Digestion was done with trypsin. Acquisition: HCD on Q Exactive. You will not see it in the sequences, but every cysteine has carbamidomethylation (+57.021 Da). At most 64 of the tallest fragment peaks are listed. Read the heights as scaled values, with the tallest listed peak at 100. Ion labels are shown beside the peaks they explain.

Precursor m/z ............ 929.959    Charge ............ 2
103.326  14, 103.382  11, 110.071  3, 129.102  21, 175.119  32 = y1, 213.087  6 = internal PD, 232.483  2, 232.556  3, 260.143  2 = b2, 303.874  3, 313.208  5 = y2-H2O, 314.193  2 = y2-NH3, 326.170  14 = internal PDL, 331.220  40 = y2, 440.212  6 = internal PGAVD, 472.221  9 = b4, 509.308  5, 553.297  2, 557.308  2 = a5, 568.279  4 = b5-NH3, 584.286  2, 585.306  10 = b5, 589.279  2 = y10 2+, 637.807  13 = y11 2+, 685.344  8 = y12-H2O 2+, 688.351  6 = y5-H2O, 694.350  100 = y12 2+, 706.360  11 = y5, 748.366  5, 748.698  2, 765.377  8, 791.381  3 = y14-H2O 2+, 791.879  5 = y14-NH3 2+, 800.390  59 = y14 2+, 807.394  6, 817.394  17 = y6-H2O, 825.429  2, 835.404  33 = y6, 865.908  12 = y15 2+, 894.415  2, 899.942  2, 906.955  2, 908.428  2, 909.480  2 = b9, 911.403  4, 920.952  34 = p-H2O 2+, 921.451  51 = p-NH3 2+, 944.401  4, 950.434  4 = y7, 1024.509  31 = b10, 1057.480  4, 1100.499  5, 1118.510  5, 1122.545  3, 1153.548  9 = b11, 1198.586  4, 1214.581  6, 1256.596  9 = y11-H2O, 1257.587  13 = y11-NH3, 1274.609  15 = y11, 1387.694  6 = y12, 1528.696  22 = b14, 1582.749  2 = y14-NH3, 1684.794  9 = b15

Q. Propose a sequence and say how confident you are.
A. KMPDLPGAVDEPYDRR (secure, 99%)